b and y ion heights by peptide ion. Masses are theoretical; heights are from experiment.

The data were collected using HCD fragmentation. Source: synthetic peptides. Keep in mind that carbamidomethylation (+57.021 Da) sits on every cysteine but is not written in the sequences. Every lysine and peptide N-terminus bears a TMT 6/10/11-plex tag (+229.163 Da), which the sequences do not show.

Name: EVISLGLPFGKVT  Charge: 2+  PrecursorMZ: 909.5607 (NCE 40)
359.213 100 b1
458.281 84 b2
571.365 44 b3
576.392 7 y3
633.413 17 y4
658.397 45 b4
771.481 16 b5
780.482 5 y5
800.497 10 b11(2+)
828.503 56 b6
850.032 2 b12(2+)
877.534 54 y6
941.587 18 b7
990.619 5 y7
1047.640 9 y8
1160.724 2 y9
1185.708 1 b9
1247.756 5 y10
1360.840 2 y11

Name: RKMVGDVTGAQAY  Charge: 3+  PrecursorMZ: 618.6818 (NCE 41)
182.081 48 y1
253.118 12 y2
372.268 1 b2(2+)
386.271 2 b1
437.788 2 b3(2+)
487.323 2 b4(2+)
515.833 2 b5(2+)
573.347 100 b6(2+)
622.881 10 b7(2+)
673.405 12 b8(2+)
701.916 60 b9(2+)
737.434 20 b10(2+)
801.464 8 b11(2+)
1145.687 3 b6

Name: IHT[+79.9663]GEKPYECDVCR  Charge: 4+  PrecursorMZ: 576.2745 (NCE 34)
175.119 47 y1
240.660 51 b2(2+)
331.167 12 b3(2+)
335.150 27 y2
343.254 78 b1
355.141 20 y5(2+)
359.678 9 b4(2+)
402.221 57 b6(3+)
424.199 48 b5(2+)
434.218 71 y3
480.313 88 b2
488.927 16 b8(3+)
528.916 9 y10(3+)
531.941 9 b9(3+)
549.245 54 y4
549.721 79 y8(2+)
602.828 56 b6(2+)
623.627 9 b11(3+)
709.276 100 y5
728.350 71 y9(2+)
792.871 11 y10(2+)
821.382 37 y11(2+)
838.318 67 y6
1001.382 36 y7
1098.434 56 y8

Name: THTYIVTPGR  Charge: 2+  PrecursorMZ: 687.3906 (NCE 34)
175.119 78 y1
329.193 72 y3
331.218 100 b1
423.240 54 b5(2+)
430.241 33 y4
468.277 50 b2
522.285 15 y9(2+)
523.298 8 b7(2+)
529.309 24 y5
569.324 53 b3
642.393 36 y6
732.388 59 b4
805.457 59 y7
845.472 62 b5
906.504 79 y8
944.540 50 b6
1043.563 82 y9
1045.588 36 b7
1199.662 21 b9

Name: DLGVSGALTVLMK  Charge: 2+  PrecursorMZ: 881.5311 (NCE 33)
345.197 100 b1
376.276 84 y1
458.281 39 b2
507.316 59 y2
515.303 73 b3
614.371 53 b4
620.400 59 y3
701.403 30 b5
719.469 24 y4
758.425 24 b6
820.516 40 y5
829.462 50 b7
933.600 17 y6
942.546 34 b8
1004.638 8 y7
1043.593 31 b9
1061.659 19 y8
1142.662 19 b10
1148.691 34 y9
1247.760 8 y10
1255.746 21 b11
1304.781 18 y11
1386.786 7 b12
1417.865 10 y12

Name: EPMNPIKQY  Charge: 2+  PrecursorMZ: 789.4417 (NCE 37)
359.213 100 b1
439.271 2 y5(2+)
456.266 11 b2
587.306 17 b3
610.339 4 y8(2+)
634.875 25 b7(2+)
667.398 48 y3
698.905 13 b8(2+)
701.349 53 b4
798.402 12 b5
877.534 70 y5
911.486 16 b6
991.577 22 y6
1122.618 6 y7
1219.671 58 y8

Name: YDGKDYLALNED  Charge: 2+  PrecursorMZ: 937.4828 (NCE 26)
377.130 5 y3
393.234 4 b1
490.214 4 y4
508.260 49 b2
600.819 14 b6(2+)
657.361 41 b7(2+)
692.879 79 b8(2+)
749.421 82 b9(2+)
806.443 67 b10(2+)
837.399 12 y7
870.964 100 b11(2+)
1037.567 34 b5
1200.630 6 b6
1313.714 14 b7
1366.705 49 y10
1384.751 14 b8
1481.732 8 y11
1497.835 12 b9

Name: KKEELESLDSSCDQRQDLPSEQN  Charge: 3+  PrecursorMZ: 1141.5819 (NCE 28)
133.061 2 y1
261.119 6 y2
537.368 5 b3(2+)
574.247 63 y5
601.889 16 b4(2+)
658.431 7 b5(2+)
687.331 31 y6
722.953 31 b6(2+)
766.469 9 b7(2+)
823.011 15 b8(2+)
880.524 100 b9(2+)
924.040 6 b10(2+)
967.556 5 b11(2+)
1047.571 4 b12(2+)
1086.517 3 y9
1105.085 84 b13(2+)
1169.114 6 b14(2+)
1214.576 29 y10
1247.165 3 b15(2+)
1368.708 28 b17(2+)
1425.250 32 b18(2+)
1581.813 3 b21(2+)
1663.698 7 y14